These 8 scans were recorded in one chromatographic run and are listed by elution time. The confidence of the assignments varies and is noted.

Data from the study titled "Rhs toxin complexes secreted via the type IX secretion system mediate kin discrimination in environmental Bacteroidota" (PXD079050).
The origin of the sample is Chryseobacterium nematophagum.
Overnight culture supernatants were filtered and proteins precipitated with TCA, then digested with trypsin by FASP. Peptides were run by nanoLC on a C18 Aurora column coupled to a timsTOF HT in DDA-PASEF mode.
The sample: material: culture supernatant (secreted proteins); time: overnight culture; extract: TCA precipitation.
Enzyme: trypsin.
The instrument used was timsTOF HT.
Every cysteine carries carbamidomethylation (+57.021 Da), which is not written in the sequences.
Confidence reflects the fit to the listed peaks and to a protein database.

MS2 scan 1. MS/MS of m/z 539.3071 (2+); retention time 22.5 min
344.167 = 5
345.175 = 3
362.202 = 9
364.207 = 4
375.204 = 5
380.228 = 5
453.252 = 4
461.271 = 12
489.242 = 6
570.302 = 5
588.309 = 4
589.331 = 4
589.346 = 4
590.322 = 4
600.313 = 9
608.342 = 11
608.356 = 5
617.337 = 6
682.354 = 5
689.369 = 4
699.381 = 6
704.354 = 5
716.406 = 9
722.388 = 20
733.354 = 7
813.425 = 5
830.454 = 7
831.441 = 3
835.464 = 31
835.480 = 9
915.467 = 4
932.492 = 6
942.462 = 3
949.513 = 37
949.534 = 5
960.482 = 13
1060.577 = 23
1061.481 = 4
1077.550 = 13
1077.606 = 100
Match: KNINNYLAK
Assignment confidence: 0.80
Peak annotations: y_5 (608.342), y_6 +N (722.388), y_7 +I (835.464), y_8 +N (949.513), y_8-NH3 (932.492), b_4-NH3 (453.252), parent (1077.606)

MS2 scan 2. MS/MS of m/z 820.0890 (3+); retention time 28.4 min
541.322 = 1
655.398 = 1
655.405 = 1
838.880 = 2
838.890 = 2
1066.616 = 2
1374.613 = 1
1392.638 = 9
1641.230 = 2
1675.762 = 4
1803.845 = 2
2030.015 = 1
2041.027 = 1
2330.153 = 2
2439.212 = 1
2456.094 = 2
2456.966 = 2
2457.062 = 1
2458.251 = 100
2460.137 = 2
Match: no reliable match

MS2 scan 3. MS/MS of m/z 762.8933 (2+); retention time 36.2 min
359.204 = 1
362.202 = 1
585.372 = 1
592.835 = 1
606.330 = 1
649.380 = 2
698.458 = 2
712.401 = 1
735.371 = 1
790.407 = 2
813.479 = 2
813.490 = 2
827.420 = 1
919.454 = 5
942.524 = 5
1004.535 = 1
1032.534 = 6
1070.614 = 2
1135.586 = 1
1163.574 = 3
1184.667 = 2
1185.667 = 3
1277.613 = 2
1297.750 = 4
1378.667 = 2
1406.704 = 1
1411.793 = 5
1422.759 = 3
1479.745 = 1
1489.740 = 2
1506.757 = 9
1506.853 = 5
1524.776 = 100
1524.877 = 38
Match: no reliable match
Some peaks fit a peptide that may have been co-isolated: ININKEDIIISPR, charge 2, m/z 762.94; its peaks: y_3 (359.204), y_5 (585.372), y_6 (698.458), b_6 (712.401), y_7 (813.479), b_7 (827.420), y_8 (942.524), y_9 (1070.614), y_10 (1184.667), y_11 (1297.750), y_12 (1411.793)

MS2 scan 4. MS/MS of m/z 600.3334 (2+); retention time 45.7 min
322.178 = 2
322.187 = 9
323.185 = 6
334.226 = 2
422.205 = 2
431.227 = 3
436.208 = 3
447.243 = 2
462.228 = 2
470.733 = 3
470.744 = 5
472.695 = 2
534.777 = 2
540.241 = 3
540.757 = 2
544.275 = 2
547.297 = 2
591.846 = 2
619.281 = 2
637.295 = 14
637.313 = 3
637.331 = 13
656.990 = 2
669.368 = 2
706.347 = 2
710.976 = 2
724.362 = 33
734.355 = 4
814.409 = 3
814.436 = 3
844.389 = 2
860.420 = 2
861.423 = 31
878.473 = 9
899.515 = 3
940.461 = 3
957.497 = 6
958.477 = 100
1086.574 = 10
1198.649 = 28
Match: no reliable match

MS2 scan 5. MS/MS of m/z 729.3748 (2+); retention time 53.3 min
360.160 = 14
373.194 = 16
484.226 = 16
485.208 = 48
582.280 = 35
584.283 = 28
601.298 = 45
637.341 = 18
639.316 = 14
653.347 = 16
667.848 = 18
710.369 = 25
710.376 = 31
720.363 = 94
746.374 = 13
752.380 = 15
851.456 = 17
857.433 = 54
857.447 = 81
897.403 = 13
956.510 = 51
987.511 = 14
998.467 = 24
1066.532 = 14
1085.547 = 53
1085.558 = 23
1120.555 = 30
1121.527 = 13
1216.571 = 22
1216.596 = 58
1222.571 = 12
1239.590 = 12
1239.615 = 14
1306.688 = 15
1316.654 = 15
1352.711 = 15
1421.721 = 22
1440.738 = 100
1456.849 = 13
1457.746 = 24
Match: unassigned

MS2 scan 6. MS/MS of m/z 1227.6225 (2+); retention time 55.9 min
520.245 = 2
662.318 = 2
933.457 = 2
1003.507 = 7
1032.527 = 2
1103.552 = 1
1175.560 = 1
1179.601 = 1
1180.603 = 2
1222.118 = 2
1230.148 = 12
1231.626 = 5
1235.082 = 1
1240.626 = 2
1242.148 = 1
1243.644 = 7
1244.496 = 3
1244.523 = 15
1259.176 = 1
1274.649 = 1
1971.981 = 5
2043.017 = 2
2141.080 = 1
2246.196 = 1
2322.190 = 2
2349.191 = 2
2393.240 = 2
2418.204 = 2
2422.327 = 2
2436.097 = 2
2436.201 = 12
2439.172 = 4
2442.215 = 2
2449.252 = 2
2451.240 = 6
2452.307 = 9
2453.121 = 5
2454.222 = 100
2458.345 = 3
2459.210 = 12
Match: unidentified

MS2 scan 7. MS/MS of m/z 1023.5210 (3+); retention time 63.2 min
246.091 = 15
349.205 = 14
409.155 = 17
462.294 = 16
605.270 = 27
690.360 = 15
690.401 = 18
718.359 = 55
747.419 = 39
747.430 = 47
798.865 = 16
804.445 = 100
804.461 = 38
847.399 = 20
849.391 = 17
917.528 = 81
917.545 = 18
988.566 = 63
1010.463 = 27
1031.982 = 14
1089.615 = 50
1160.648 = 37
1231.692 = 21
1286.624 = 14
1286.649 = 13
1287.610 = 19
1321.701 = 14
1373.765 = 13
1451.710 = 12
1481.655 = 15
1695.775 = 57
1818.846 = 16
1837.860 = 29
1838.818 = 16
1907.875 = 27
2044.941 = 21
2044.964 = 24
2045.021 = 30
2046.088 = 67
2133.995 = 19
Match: no reliable match

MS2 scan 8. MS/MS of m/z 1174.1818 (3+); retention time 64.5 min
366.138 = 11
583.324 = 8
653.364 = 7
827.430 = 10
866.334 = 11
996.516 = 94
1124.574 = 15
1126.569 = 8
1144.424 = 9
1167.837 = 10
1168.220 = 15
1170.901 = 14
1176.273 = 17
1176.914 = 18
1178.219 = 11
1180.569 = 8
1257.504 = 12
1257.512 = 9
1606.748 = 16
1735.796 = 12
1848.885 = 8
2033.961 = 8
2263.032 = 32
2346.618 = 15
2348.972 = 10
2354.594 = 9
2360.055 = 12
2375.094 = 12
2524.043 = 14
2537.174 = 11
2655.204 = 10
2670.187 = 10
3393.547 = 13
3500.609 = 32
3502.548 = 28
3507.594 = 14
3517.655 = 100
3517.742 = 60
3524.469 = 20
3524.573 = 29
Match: unassigned
Some peaks fit a peptide that may have been co-isolated: ESFSNDWDYIDNGQIEGFDYQPGYEYVLR, charge 3, m/z 1173.85; its peaks: b_7 (866.334), y_8 (996.516), y_9 (1124.574), b_9 (1144.424), b_10 (1257.504), y_13 (1606.748), y_14 (1735.796), y_15 (1848.885), y_17 (2033.961), y_19 (2263.032)